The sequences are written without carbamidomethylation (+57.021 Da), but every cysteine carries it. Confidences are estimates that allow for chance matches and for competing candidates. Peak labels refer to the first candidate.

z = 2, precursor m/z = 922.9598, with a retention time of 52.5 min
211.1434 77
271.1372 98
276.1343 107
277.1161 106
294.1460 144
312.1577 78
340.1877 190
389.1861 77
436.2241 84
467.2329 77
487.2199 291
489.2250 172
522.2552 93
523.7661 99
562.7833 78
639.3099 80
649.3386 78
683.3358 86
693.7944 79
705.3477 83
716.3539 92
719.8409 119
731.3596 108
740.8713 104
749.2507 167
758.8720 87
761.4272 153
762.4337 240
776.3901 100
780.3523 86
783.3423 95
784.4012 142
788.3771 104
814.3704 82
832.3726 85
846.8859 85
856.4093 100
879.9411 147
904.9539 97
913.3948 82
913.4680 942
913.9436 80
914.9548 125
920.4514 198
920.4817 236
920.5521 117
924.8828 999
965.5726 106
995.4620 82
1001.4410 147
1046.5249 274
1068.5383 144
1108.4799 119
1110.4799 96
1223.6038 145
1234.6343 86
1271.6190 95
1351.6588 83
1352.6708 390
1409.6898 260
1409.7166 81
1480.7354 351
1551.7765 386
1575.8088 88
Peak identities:
ion	m/z
b15	1551.7765
b14	1480.7354
b13	1409.6898
y8-NH3	1001.4410
b12	1223.6038
y2	294.1460
y2-H2O	276.1343
y2-NH3	277.1161
b14²⁺	740.8713
b15²⁺	776.3901
y4	436.2241
b13²⁺	705.3477
prec-H2O²⁺	913.9436
Top candidate: AIISTGVGQHQMWAAQF
Chance of being right: 0.35
Observed mass: 1843.905 Da

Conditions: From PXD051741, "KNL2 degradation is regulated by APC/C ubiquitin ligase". Species of origin: Arabidopsis thaliana. Recorded for this sample: extract: IgG bead affinity purification, in-gel tryptic digest. Digested with trypsin. Instrument = maXis.